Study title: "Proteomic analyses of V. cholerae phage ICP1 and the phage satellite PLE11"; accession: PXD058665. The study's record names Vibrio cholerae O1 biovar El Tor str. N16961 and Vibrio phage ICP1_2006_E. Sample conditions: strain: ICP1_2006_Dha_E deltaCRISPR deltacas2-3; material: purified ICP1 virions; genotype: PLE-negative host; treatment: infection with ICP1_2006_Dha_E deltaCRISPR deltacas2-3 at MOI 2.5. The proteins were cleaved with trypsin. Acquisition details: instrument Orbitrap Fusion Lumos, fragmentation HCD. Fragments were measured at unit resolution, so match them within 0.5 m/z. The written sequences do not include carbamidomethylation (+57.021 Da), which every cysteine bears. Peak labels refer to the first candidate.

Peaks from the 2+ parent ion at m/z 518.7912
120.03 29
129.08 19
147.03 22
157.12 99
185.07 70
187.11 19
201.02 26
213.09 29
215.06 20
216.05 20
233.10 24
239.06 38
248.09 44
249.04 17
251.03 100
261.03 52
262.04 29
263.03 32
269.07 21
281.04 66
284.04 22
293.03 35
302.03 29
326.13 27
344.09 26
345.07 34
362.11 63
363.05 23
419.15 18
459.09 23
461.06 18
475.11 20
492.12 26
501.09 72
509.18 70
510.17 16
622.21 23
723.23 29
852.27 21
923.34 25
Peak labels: {"120.03": "imm F", "129.08": "y1-18", "147.03": "y1", "157.12": "a2", "185.07": "b2", "248.09": "y2", "344.09": "y3-18", "345.07": "y3-17", "362.11": "y3", "363.05": "y3 13C", "492.12": "y4-17", "509.18": "y4", "622.21": "y5", "723.23": "y6", "852.27": "y7", "923.34": "y8"}
Shortlist:
1. IAETIFNTK - secure, 99%
PTMs: none | Molecular formula: C47H77N11O15 | Calculated mass: 1035.5601 Da | Precursor error: +7.5 ppm | Matched intensity: 45% | Order not fixed by the main ion series: none